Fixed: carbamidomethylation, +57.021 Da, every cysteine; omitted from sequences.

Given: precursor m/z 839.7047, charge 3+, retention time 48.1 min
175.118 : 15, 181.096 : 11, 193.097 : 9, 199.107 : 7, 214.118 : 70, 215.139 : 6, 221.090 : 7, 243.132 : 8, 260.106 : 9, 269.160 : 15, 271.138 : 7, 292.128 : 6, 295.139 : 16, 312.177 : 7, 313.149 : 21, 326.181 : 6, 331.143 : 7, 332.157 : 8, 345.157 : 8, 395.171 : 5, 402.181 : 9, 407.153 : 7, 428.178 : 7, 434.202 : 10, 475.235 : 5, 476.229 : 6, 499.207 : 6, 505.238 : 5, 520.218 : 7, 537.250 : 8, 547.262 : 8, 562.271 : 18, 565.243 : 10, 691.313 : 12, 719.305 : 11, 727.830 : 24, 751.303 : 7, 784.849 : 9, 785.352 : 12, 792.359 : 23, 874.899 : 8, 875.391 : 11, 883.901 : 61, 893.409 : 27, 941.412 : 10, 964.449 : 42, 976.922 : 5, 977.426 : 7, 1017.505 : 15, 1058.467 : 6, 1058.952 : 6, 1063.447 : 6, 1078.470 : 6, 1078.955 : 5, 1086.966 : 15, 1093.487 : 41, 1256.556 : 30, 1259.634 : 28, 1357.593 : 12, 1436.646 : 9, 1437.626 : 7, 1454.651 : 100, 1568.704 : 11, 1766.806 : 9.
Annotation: 175.118 y1; 181.096 int. PT-H2O; 193.097 int. GY-CO; 199.107 int. PT; 214.118 b3; 221.090 int. GY; 260.106 int. AMG; 292.128 int. GYA; 295.139 int. PTN-H2O; 312.177 y2; 313.149 int. PTN; 331.143 int. AAMG; 345.157 b4; 402.181 b5; 407.153 int. GYAD; 428.178 int. DPTN; 475.235 y3; 537.250 a6; 562.271 y4; 565.243 b6; 691.313 y5; 727.830 y12++; 751.303 b8; 784.849 y13++; 785.352 y13++ iso1; 792.359 y6; 874.899 y15-H2O++; 875.391 y7-H2O; 883.901 y15++; 893.409 y7; 941.412 y16++; 964.449 y8; 976.922 y17++; 977.426 y17++ iso1; 1058.467 y18++; 1063.447 b11; 1078.470 y19-NH3++; 1086.966 y19++; 1093.487 y9; 1256.556 y10; 1357.593 y11; 1436.646 y12-H2O; 1437.626 y12-NH3; 1454.651 y12; 1568.704 y13; 1766.806 y15
Best hit: AAAMGYADPTNPTYEATTESYHR
Certainty: 99%
Formula: C108H157N29O39S | Calculated monoisotopic mass: 2516.0914 Da | Share of listed intensity explained: 83% | Bond coverage: 19 of 22 | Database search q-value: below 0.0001 | Precursor neutral mass: 2516.092 Da | Stretches of unproven order: P9-T10

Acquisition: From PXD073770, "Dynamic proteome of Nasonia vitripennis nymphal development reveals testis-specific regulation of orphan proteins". Taxon: Nasonia vitripennis. For digestion, trypsin was used. The spectra were recorded on Q Exactive HF.